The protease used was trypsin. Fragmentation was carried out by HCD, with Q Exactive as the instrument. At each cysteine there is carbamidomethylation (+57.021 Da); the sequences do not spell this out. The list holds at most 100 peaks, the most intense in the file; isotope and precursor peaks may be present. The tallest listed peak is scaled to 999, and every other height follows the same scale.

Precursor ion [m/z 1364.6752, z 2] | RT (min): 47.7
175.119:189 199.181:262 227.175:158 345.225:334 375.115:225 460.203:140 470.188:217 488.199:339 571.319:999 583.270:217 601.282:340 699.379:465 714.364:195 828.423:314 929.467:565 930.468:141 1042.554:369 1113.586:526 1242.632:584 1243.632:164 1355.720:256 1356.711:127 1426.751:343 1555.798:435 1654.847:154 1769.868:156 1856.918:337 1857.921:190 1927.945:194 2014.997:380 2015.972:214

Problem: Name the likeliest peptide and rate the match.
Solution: LIGSDDISASDVEALEALTEQPEGLR
Assignment confidence: 99%
Competing matches: -

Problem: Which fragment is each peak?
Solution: 175.119 is y1, 345.225 is y3, 571.319 is y5, 699.379 is y6, 828.423 is y7, 929.467 is y8, 1042.554 is y9, 1113.586 is y10, 1242.632 is y11, 1355.720 is y12, 1426.751 is y13, 1555.798 is y14, 1654.847 is y15, 1769.868 is y16, 1856.918 is y17, 1927.945 is y18, 2014.997 is y19, 227.175 is b2, 601.282 is b6, 714.364 is b7, 583.270 is b6-H2O, 199.181 is a2, 375.115 is int. GSDD, 930.468 is y8 M+1, 1243.632 is y11 M+1, 1857.921 is y17 M+1